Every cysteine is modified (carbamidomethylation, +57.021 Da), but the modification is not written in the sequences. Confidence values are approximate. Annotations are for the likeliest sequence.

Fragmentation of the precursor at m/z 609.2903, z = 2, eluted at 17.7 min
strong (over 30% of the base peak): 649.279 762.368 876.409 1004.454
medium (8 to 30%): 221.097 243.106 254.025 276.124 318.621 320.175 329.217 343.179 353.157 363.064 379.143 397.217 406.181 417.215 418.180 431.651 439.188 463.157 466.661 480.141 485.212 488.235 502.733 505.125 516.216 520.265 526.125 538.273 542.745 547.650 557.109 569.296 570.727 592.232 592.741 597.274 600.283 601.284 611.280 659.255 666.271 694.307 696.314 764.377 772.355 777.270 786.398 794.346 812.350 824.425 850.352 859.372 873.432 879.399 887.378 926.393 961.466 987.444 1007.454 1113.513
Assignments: b4-NH3 = 439.188; y7++ = 502.733; int(QNIC) = 516.216; b5 = 569.296; precursor-H2O++ = 600.283; y4 = 649.279; y5 = 762.368; y6-NH3 = 859.372; y6 = 876.409; y7-NH3 = 987.444; y7 = 1004.454
First choice: NVQNICWQR
Assignment confidence: 0.98
Modifications: only the fixed ones | Formula: C51H80N18O15S | Precursor error: -9.1 ppm | Matched intensity: 36% | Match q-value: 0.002 | Order not fixed by the main ion series: N1-V2, C6-R9

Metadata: Experimental condition: organism: Macaca fascicularis; material: sperm. The digest was prepared with trypsin. Instrument of acquisition: timsTOF Pro.